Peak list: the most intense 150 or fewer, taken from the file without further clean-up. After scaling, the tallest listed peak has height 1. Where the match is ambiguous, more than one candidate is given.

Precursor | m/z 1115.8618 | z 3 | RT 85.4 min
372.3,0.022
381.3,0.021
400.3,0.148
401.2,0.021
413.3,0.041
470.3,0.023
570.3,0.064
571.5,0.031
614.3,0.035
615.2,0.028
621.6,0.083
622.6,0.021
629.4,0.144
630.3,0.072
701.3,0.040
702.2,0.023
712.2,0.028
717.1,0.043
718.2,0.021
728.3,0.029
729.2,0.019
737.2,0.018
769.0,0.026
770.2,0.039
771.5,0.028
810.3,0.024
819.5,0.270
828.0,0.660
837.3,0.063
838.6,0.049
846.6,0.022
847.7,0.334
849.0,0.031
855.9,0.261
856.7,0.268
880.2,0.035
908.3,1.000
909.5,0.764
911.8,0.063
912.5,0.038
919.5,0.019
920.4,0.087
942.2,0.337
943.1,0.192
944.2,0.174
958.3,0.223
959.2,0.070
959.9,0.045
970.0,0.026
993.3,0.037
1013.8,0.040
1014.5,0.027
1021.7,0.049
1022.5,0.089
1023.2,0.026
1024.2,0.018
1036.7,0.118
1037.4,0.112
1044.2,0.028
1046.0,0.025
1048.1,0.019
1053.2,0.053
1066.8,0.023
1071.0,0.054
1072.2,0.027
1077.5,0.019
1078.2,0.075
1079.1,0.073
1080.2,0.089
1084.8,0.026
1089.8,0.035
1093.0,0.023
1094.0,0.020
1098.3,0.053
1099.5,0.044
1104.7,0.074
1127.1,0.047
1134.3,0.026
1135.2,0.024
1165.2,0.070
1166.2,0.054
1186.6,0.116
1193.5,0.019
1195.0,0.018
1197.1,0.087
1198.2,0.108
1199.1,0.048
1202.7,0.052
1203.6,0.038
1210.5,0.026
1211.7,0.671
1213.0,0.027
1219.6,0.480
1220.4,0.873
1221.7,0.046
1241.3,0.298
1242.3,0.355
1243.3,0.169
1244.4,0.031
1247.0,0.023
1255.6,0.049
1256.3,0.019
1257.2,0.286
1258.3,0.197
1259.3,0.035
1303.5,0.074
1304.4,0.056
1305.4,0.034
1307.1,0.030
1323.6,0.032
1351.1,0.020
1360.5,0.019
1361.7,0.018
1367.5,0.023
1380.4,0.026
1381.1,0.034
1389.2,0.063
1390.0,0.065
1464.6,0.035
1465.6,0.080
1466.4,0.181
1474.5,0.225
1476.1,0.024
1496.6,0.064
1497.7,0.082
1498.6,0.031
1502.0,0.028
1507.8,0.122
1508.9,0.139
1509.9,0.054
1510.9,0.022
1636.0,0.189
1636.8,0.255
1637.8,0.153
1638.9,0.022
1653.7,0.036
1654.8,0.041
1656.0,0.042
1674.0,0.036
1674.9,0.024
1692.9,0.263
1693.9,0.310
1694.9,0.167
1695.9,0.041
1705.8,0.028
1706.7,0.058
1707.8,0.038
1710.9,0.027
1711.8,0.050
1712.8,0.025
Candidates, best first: {"[TMT6plex]-GLP[Oxidation]GPP[Oxidation]GAP[Oxidation]GPQGFQGP[Oxidation]P[Oxidation]GEP[Oxidation]GEPGASGPM[Oxidation]GPR": "weak, 60%"}
Observed mass: 3344.564 Da
Identified fragments:
| m/z | ion |
|---|---|
| 717.1 | y7+ |
| 942.2 | y10+ |
| 1241.3 | y13+ |
| 621.6 | y13++ |
| 1653.7 | y17+ |
| 855.9 | y18++ |
| 920.4 | y19++ |
| 1219.6 | y25++ |
| 400.3 | b2+ |
| 570.3 | b4+ |
| 837.3 | b7+ |
| 908.3 | b8+ |
| 1303.5 | b12+ |
| 1360.5 | b13+ |
| 1507.8 | b14+ |
| 1692.9 | b16+ |
| 1508.9 | b30++ |
| 1242.3 | b24-H2O++ |
| 401.2 | b2+ isotope |
| 718.2 | y7+ isotope |
| 943.1 | y10+ isotope |
| 1304.4 | b12+ isotope |
| 1361.7 | b13+ isotope |
| 1654.8 | y17+ isotope |
| 1693.9 | b16+ isotope |

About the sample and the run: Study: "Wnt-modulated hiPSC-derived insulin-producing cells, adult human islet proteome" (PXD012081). The sample derives from Homo sapiens. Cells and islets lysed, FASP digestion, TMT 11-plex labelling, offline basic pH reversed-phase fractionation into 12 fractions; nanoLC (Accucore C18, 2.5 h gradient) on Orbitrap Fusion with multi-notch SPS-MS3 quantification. The sample: run type: fraction series; material: hiPSC-derived pancreatic endocrine cells and adult pancreatic islets (mixed in TMT pool); extract: basic pH reversed-phase peptide fraction. Digestion enzyme: trypsin. The instrument in this experiment was Orbitrap Fusion; ions were fragmented by CID. Expect fragment mass errors of up to 0.5 m/z.